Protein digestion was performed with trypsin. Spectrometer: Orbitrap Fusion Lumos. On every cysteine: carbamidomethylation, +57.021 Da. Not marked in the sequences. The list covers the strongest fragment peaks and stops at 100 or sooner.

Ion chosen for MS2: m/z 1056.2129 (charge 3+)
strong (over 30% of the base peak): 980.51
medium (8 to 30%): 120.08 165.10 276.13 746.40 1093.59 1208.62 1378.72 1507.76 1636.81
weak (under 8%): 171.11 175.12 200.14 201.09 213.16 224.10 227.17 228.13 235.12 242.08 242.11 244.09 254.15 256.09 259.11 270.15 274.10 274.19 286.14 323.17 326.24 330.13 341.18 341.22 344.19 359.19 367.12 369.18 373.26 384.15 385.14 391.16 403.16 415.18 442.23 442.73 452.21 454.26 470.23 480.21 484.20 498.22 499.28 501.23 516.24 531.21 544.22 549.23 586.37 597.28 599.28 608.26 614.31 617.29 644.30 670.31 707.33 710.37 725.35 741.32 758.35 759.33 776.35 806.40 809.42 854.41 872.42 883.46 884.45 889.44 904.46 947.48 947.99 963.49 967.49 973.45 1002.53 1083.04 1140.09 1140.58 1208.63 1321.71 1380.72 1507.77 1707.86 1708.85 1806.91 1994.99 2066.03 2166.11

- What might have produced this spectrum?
  FQDGTLNLLVATSVAEEGLDIPHCNVVVR (near certain, 99%)

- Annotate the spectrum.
  175.12	y1
274.19	y2
373.26	y3
586.37	y5
746.40	y6
883.46	y7
442.23	y7^2+
980.51	y8
1093.59	y9
1208.62	y10
1321.71	y11
1378.72	y12
1507.77	y13
1636.81	y14
1707.86	y15
1806.91	y16
947.48	y17^2+
1994.99	y18
2066.03	y19
1083.04	y20^2+
276.13	b2
391.16	b3
549.23	b5
776.35	b7
889.44	b8
1002.53	b9
963.49	y8-NH3
259.11	b2-NH3
531.21	b5-H2O
644.30	b6-H2O
758.35	b7-H2O
759.33	b7-NH3
872.42	b8-NH3
171.11	internal-VA
200.14	internal-LN-CO
201.09	internal-AE
213.16	internal-LV
227.17	internal-LL
228.13	internal-LN
235.12	internal-PH
244.09	internal-QD
256.09	internal-DGT-H2O
274.10	internal-DGT
286.14	internal-GLD
326.24	internal-LLV
330.13	internal-AEE
359.19	internal-VATS
415.18	internal-EGLD
608.26	internal-PHCNV
707.33	internal-PHCNVV
120.08	F immonium
1708.85	y15 iso1

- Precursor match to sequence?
  Calc. m/z 1056.2116, error +1.3 ppm.

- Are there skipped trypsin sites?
  None present.

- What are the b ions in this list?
  b2, b3, b5, b7, b8 and b9.

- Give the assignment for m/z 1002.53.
  The signal at m/z 1002.53 corresponds to b9, namely the first 9 residues (FQDGTLNLL), charge 1+.